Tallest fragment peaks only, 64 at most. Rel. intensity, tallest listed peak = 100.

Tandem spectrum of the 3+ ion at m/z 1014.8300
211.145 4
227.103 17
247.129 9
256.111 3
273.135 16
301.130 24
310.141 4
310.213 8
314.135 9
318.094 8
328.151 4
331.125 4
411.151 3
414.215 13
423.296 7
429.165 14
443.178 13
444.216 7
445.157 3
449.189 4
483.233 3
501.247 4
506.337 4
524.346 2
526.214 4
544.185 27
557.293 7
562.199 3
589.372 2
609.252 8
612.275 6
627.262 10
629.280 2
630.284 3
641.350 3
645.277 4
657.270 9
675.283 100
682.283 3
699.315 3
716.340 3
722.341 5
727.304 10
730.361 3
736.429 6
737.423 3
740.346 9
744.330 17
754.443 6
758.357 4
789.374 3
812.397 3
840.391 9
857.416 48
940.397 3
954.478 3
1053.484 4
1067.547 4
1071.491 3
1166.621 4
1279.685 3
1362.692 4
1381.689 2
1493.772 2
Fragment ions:
| m/z | ion |
|---|---|
| 247.129 | y2 |
| 449.189 | y4 |
| 675.283 | y6 |
| 301.130 | b2 |
| 414.215 | b3 |
| 501.247 | b4 |
| 630.284 | b5 |
| 744.330 | b6 |
| 857.416 | b7 |
| 954.478 | b8 |
| 1067.547 | b9 |
| 1166.621 | b10 |
| 657.270 | y6-H2O |
| 483.233 | b4-H2O |
| 612.275 | b5-H2O |
| 727.304 | b6-NH3 |
| 840.391 | b7-NH3 |
| 273.135 | a2 |
| 716.340 | a6 |
| 211.145 | internal-IP |
| 227.103 | internal-EP |
| 310.141 | internal-TEP-H2O |
| 310.213 | internal-PIV |
| 314.135 | internal-PES |
| 318.094 | internal-SDD |
| 328.151 | internal-TEP |
| 331.125 | internal-SEN |
| 423.296 | internal-IPIV |
| 443.178 | internal-PTED |
| 524.346 | internal-PIVIT |
| 544.185 | internal-PESDD |
| 645.277 | internal-PTEDTT |
Ranked matches:
  [+57.0215]-GWISENIPIVITTEPTEDTTIPESDDL [0.75]
  none of these [0.25]

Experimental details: The specimen is from Sus scrofa domesticus. Experimental condition: material: decellularized heart extracellular matrix hydrogel. Digestion was done with trypsin. Mass spectrometer: Q Exactive HF. Fragmentation method: HCD.